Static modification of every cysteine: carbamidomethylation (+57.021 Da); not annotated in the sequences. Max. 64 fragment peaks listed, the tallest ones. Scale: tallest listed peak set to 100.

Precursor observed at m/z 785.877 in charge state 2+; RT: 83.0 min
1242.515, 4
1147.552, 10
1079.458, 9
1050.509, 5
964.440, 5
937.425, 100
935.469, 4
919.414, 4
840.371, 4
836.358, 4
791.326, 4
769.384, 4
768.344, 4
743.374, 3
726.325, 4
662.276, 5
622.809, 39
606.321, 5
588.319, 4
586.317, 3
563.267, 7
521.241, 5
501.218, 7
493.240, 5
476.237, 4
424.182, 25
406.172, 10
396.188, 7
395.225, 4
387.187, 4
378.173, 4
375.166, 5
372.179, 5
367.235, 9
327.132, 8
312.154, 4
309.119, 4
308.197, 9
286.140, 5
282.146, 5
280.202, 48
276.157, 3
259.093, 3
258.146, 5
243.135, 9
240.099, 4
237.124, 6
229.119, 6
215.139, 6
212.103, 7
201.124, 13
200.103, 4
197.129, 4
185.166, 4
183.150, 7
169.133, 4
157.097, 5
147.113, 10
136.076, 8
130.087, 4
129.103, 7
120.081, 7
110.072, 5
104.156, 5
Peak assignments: 147.11 [y1 +K], 276.16 [y2 +E], 476.24 [y4 +AE], 563.27 [y5 +S], 726.33 [y6 +Y], 840.37 [y7 +N], 937.43 [y8 +P], 1050.51 [y9 +I], 1147.55 [y10 +P], 622.81 [y11²⁺ +P], 240.10 [b2 +(-17.03)-QQ], 327.13 [b3 +S], 424.18 [b4 +P], 521.24 [b5 +P], 129.10 [y1-H2O], 130.09 [y1-NH3], 258.15 [y2-H2O], 387.19 [y3-H2O], 919.41 [y8-H2O], 309.12 [b3-H2O], 406.17 [b4-H2O], 212.10 [a2], 396.19 [a4], 493.24 [a5], 259.09 [int EE], 282.15 [int SPP], 308.20 [int PPI], 375.17 [int PNY], 662.28 [int PNYSAE], 136.08 [Imm-Y]
Sequence: (-17.03)-QQSPPIPNYSAEEK - 0.99
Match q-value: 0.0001

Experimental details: Protease used: trypsin. Note that fragmentation was by HCD.